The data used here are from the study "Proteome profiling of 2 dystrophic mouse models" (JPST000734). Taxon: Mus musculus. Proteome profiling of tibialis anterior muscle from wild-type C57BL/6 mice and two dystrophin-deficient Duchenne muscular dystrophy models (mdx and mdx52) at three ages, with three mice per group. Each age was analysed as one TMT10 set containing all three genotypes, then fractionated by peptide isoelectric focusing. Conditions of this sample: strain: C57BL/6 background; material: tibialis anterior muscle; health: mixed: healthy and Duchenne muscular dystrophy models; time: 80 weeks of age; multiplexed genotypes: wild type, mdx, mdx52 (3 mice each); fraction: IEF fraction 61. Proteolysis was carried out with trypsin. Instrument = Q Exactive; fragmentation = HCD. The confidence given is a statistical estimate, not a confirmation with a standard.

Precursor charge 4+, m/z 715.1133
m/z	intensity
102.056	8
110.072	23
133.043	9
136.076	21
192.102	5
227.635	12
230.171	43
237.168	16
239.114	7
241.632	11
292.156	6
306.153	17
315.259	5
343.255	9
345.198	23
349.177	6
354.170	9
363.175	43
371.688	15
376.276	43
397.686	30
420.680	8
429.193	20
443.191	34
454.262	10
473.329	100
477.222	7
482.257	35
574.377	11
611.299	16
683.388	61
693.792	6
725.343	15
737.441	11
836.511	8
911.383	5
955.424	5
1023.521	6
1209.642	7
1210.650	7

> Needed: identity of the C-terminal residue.
K (lysine).

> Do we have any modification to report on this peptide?
Yes. Present: a TMT 6/10/11-plex tag on the N-terminus, carbamidomethylation on C5 and a TMT 6/10/11-plex tag on K21.

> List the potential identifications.
[TMT6plex]-DHENC[Carbamidomethyl]ISGEDITHNGIVYTPK[TMT6plex] (confidence 99%)

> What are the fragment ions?
376.276	y1 +K[TMT6plex]
473.329	y2 +P
237.168	y2²⁺
574.377	y3 +T
737.441	y4 +Y
836.511	y5 +V
345.198	b1 +[TMT6plex]-D
482.257	b2 +H
241.632	b2²⁺
611.299	b3 +E
306.153	b3²⁺
725.343	b4 +N
363.175	b4²⁺
443.191	b5²⁺ +C[Carbamidomethyl]
693.792	b10²⁺
354.170	b4-H2O²⁺
454.262	a2
239.114	TH internal
102.056	imm. E
110.072	imm. H
133.043	imm. C(cam)
136.076	imm. Y
230.171	intact tag

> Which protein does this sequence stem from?
Pregnancy zone protein (Pzp, Q61838), residues 638 to 658.

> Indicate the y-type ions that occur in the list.
y1, y2, y3, y4 and y5.

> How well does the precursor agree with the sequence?
The calculated m/z comes out at 715.1102, for an error of +4.3 ppm.